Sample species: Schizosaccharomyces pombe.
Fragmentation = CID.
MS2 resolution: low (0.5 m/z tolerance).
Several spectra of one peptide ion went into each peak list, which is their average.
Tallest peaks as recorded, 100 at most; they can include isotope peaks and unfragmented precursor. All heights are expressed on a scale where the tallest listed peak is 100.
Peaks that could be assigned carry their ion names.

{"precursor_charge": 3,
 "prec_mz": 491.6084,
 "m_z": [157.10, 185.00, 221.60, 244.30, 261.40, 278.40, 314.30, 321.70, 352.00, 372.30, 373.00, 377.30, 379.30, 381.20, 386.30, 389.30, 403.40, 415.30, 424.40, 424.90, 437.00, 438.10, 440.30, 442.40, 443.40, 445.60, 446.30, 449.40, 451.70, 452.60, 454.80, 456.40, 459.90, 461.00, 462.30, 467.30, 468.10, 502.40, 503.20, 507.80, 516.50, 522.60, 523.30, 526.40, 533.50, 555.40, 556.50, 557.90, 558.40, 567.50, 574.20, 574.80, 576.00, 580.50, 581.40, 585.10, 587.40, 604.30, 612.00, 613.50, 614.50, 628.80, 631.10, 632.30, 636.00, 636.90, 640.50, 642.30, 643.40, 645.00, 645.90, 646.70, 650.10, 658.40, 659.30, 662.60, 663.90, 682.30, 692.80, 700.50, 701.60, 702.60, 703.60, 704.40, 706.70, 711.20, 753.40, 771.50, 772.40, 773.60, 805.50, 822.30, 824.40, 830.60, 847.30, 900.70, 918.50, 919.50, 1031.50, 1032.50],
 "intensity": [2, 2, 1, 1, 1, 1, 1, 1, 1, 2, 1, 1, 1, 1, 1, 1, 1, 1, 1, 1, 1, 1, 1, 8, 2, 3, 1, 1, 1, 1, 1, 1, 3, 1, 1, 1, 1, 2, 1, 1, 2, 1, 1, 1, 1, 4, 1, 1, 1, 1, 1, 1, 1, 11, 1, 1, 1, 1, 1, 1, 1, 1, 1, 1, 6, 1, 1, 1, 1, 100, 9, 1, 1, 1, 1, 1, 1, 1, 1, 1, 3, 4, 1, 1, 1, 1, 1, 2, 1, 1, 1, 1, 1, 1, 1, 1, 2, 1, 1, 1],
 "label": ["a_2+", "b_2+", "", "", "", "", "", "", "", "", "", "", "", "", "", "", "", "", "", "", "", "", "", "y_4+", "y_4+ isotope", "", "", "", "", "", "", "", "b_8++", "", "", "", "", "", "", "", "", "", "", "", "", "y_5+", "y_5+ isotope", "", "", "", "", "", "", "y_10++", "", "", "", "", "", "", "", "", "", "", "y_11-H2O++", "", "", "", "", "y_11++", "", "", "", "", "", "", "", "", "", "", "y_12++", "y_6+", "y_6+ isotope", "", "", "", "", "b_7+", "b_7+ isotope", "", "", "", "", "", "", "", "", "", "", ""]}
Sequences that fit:
1. ALEDRDAFLPVVK (prob. 99%)
Calculated mass: 1471.8035 Da
Matched intensity: 74%
Bonds covered: 6 of 12
Source protein: Probable coatomer subunit gamma (sec21, P87140)
Protein's organism: Schizosaccharomyces pombe
Order not fixed by the main ion series: D4-A7, P10-K13